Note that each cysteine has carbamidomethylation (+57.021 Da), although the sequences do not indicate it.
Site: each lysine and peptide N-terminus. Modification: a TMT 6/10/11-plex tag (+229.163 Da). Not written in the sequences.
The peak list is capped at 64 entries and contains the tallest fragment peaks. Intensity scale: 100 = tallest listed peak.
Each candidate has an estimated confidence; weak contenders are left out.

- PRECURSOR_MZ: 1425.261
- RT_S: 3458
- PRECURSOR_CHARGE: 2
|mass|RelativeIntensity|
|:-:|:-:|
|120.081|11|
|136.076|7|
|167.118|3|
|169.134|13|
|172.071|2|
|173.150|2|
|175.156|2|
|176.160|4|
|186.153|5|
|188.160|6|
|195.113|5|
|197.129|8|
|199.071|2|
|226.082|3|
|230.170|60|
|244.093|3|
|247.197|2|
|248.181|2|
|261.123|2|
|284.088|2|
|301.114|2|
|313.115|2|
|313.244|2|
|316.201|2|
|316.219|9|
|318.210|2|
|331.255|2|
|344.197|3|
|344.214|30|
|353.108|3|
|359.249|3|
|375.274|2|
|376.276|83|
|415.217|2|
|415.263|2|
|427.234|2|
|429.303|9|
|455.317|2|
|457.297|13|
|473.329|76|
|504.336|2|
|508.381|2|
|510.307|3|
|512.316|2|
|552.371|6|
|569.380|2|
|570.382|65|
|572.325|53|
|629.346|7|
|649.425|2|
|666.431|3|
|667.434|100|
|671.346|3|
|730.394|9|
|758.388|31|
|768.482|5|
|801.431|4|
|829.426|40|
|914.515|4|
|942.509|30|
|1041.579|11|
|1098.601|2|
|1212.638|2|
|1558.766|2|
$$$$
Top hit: NIDGEALVGNESFYPVFTPPPK
Confidence: 0.99
Modifications: only the fixed ones
Chemical formula: C127[13C]8H203N27[15N]2O38
Intensity explained: 92%
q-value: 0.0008
Stretches of unproven order: E11-F17
Peak identities: 667.434 -> y4+, 376.276 -> y1+, 473.329 -> y2+, 570.382 -> y3+, 230.170 -> whole tag, 572.325 -> b3+, 829.426 -> b6+, 758.388 -> b5+, 344.214 -> b1+, 942.509 -> b7+, 169.134 -> internal-PV-CO, 457.297 -> b2+, 120.081 -> F immonium, 1041.579 -> b8+, 730.394 -> a5+, 316.219 -> a1+, 429.303 -> a2+, 197.129 -> internal-PV, 629.346 -> b4+, 136.076 -> Y immonium, 552.371 -> y3-H2O+, 195.113 -> internal-PP, 768.482 -> y5+, 801.431 -> a6+, 914.515 -> a7+, 167.118 -> internal-PP-CO, 359.249 -> y1-NH3+, 344.197 -> internal-PVF, 244.093 -> internal-NE, 226.082 -> internal-NE-H2O, 1098.601 -> b9+, 1212.638 -> b10+, 455.317 -> y2-H2O+, 172.071 -> internal-GN, 301.114 -> internal-GNE, 649.425 -> y4-H2O+, 261.123 -> internal-YP, 1558.766 -> b13-NH3+

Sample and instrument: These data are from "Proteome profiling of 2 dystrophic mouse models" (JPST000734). The biological material was derived from Mus musculus. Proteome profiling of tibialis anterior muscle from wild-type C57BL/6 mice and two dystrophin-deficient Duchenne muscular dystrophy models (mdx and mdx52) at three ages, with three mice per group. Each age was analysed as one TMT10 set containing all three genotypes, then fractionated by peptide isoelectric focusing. The sample: strain: C57BL/6 background; material: tibialis anterior muscle; health: mixed: healthy and Duchenne muscular dystrophy models; time: 80 weeks of age; multiplexed genotypes: wild type, mdx, mdx52 (3 mice each); fraction: IEF fraction 25. Protein cleavage by trypsin. The fragmentation method was HCD, and the measurements were made on Q Exactive.